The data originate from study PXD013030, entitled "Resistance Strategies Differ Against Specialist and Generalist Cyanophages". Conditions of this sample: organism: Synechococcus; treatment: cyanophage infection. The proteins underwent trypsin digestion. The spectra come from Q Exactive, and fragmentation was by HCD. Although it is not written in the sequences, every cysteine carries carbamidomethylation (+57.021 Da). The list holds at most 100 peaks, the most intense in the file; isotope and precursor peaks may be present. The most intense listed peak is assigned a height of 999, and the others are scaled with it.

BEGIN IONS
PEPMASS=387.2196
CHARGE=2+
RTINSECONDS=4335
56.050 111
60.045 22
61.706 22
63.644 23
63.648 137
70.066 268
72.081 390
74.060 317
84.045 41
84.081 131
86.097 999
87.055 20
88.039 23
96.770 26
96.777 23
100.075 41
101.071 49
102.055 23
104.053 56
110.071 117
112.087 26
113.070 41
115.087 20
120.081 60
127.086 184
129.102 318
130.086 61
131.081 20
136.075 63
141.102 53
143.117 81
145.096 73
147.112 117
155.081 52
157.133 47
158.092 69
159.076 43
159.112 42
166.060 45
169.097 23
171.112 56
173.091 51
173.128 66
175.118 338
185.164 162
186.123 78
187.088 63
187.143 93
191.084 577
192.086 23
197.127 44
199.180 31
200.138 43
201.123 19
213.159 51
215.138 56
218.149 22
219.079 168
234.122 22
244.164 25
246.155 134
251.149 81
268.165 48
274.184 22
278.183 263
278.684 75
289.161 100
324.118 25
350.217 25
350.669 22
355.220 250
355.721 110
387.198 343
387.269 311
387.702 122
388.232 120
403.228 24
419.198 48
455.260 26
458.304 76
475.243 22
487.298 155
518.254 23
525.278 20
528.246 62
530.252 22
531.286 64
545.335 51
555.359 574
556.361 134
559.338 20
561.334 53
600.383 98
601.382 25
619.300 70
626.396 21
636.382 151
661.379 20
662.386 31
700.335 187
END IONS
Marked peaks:
175.118 → y1
274.184 → y2
458.304 → y4
555.359 → y5
278.183 → y5(2+)
626.396 → y6
219.079 → b2
158.092 → y1-NH3
155.081 → b2-CH4SO
191.084 → a2
355.220 → p-CH4SO(2+)
141.102 → int AP-CO
169.097 → int AP
185.164 → int LV-CO
213.159 → int LV
70.066 → immonium P
72.081 → immonium V
86.097 → immonium L/I
104.053 → immonium M
112.087 → immonium R-NH3
192.086 → a2 isotope
278.684 → y5(2+) isotope
355.721 → p-CH4SO(2+) isotope
556.361 → y5 isotope
First choice: M[Oxidation]APALVR
Assignment confidence: highly likely
Lower-ranked matches: none in contention
Mods: oxidation on M1 | Molecular formula: C33H60N10O9S | Theoretical neutral mass: 772.4265 Da | Bonds covered: 5 of 6 | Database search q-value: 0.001 | Observed mass: 772.425 Da